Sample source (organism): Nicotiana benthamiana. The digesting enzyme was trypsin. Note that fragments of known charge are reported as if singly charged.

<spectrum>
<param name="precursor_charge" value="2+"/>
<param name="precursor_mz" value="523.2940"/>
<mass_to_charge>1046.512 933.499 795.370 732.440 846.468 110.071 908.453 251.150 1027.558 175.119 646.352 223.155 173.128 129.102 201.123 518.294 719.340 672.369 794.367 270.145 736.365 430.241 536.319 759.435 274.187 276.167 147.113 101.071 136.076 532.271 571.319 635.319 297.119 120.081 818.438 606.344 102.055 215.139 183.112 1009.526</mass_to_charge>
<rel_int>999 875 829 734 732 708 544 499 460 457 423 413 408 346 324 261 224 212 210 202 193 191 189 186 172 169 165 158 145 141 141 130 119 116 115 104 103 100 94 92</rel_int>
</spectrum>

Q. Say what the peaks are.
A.
a1	101.071
imm. F	120.081
y1	175.119
y2	276.167
b3-NH3	297.119
y4	536.319
y6	732.440

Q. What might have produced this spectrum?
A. QGQPVFITR (0.99)

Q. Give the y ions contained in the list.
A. y1, y2, y4 and y6.

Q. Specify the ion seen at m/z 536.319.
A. The peak at m/z 536.319 is assigned to y4, which represents the last 4 residues (FITR), charge 1+.

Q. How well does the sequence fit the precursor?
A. Since the calculated m/z is 523.2931, the error works out to +1.7 ppm.